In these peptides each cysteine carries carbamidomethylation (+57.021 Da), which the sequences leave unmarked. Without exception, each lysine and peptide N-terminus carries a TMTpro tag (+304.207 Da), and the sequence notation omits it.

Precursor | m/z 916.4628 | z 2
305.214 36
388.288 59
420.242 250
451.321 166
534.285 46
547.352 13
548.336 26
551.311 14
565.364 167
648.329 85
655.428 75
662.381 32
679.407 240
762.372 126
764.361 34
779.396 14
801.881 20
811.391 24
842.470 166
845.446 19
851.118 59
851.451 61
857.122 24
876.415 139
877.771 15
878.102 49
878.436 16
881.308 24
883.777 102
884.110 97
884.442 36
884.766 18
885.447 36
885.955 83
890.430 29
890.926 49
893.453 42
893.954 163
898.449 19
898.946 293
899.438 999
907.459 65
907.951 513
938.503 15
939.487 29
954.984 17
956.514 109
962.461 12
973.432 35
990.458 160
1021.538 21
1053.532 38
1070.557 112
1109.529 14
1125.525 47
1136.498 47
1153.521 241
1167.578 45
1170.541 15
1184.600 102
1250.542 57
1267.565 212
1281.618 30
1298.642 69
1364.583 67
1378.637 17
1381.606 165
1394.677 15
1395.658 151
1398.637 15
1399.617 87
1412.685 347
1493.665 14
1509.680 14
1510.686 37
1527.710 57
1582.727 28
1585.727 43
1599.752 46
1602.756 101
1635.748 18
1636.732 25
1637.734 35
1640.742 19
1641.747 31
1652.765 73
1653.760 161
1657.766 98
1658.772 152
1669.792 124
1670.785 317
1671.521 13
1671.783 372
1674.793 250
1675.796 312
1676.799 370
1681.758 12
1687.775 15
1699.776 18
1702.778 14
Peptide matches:
* DNNNNNYNNK (prob. 99%)
PTMs: only the fixed ones
Precursor error: +0.3 ppm
Share of listed intensity explained: 43%
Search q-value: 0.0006
Precursor neutral mass: 1830.911 Da
Interpreted peaks: y1+ (451.321), y2+ (565.364), y3+ (679.407), y4+ (842.470), y5+ (956.514), y6+ (1070.557), y7+ (1184.600), y8+ (1298.642), y9+ (1412.685), b1+ (420.242), b2+ (534.285), b3+ (648.329), b4+ (762.372), b5+ (876.415), b6+ (990.458), b7+ (1153.521), b8+ (1267.565), b9+ (1381.606), y2-H2O+ (547.352), y2-NH3+ (548.336), y3-NH3+ (662.381), y5-NH3+ (939.487), y6-NH3+ (1053.532), y7-NH3+ (1167.578), y8-NH3+ (1281.618), y9-NH3+ (1395.658), b6-NH3+ (973.432), b7-NH3+ (1136.498), b8-NH3+ (1250.542), b9-NH3+ (1364.583), a6+ (962.461), a7+ (1125.525), precursor-H2O++ (907.459), precursor-NH3++ (907.951), whole tag (305.214)

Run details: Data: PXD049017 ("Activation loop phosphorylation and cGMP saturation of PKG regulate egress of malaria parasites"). The analysed material came from Plasmodium falciparum 3D7. Experimental condition: strain: 3D7; material: schizonts; treatment: compound 2 for 2 h then washout for 15 min; extract: phosphopeptides (SMOAC TiO2 and Fe-NTA), high pH reversed-phase fraction; tmt mix: PKG-GFP control, pkg T695A and pkg T695E lines (rapamycin treated), 3 biological x 2 technical replicates; fraction: 4. The enzyme used for digestion was trypsin. Data were collected with CID fragmentation on Orbitrap Eclipse.